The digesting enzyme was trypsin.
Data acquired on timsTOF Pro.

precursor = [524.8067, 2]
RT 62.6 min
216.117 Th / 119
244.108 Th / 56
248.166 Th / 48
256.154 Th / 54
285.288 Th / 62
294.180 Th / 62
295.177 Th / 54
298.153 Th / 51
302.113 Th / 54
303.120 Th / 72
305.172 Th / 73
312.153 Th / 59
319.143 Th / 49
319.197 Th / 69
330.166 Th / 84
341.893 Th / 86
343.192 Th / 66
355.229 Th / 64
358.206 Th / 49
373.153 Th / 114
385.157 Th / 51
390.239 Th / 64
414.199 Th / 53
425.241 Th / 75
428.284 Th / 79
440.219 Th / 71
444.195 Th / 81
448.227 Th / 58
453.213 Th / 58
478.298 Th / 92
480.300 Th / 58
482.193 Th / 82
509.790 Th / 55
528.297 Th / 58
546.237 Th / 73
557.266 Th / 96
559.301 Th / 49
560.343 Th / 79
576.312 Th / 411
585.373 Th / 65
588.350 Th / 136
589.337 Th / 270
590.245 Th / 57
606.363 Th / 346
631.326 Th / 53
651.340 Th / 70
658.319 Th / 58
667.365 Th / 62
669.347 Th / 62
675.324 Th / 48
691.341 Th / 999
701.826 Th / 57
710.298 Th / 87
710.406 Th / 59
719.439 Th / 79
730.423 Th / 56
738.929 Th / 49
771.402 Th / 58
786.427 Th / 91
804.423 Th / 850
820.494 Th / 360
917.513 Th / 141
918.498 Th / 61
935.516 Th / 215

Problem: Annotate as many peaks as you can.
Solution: 294.18 [y2 +FK], 478.30 [y4 +LA], 606.36 [y5 +Q], 719.44 [y6 +I], 820.49 [y7 +T], 935.52 [y8 +D], 330.17 [b3 +LDT], 589.34 [y5-NH3], 917.51 [y8-H2O], 918.50 [y8-NH3], 312.15 [b3-H2O], 425.24 [b4-H2O], 667.37 [b6-NH3], 355.23 [internal IQL]

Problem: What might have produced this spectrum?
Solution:
1. LDTIQLAFK | 0.99